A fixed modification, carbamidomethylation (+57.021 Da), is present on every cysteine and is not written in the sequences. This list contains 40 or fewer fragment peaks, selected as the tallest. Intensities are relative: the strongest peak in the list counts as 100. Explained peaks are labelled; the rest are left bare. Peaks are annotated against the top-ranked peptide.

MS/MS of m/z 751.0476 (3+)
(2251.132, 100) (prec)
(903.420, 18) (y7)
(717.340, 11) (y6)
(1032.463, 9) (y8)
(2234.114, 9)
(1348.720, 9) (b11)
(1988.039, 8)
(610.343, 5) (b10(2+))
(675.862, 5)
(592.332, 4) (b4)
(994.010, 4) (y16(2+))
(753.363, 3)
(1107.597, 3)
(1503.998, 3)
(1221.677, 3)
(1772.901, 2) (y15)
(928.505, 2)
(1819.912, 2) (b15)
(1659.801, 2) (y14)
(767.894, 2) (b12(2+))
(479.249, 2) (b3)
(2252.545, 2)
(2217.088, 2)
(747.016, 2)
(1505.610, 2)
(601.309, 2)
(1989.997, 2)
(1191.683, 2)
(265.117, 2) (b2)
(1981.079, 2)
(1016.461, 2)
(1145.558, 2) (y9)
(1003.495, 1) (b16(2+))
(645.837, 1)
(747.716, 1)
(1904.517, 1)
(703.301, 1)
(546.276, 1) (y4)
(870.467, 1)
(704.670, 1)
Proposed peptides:
  TYK(hib)LKPGTMIEWGNNWAR: 0.90
Formula: C103H155N27O28S | Backbone bonds with an ion: 10 of 17 | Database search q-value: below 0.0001 | Protein: Protein NipSnap homolog 1 (Nipsnap1, O55125) | Protein positions: 189-206 | Precursor neutral mass: 2250.121 Da

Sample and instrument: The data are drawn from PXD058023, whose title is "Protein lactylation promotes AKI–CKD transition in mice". Species: Mus musculus. Protease used: trypsin. Measured on timsTOF Pro. Fragment peaks have been charge-reduced to 1+ wherever their charge could be determined.